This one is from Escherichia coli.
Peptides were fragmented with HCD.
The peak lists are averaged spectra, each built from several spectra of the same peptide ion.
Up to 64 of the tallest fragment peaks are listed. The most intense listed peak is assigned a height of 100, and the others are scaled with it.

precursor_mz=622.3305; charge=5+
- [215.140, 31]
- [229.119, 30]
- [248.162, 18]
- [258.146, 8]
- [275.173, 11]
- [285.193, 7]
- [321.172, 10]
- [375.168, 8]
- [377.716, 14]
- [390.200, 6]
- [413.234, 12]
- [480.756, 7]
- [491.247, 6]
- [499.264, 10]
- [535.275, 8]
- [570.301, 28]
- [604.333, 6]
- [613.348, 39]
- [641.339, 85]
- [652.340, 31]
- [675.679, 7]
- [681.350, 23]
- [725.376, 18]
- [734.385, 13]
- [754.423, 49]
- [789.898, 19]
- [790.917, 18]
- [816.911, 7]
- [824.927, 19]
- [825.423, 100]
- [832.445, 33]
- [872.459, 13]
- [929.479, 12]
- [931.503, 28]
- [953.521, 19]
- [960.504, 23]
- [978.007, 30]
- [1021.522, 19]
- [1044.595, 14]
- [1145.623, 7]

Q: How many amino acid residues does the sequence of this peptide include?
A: The peptide has 30 residues.

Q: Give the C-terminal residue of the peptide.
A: K = lysine.

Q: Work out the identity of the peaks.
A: y2+ (248.162); y5+ (535.275); y9+ (960.504); y9++ (480.756); y11+ (1145.623); y14++ (734.385); y16++ (872.459); y17++ (929.479); y18++ (978.007); y18+++ (652.340); y19++ (1021.522); y19+++ (681.350); b4+ (499.264); b5+ (570.301); b6+ (641.339); b6++ (321.172); b7+ (754.423); b7++ (377.716); b8++ (413.234); b10+ (953.521); y14-H2O++ (725.376); a6+ (613.348); int LD (229.119); int GIS (258.146); int PNY (375.168)

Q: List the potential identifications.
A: RLDNAALAAGISPNYINAHGKPQSISAETK
Probability correct: 0.99
Could also be: none close

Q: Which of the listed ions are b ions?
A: b4, b5, b6, b7, b8 and b10.

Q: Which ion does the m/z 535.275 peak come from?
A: At m/z 535.275 the ion is y5+, which denotes the last 5 residues (SAETK), charge 1+.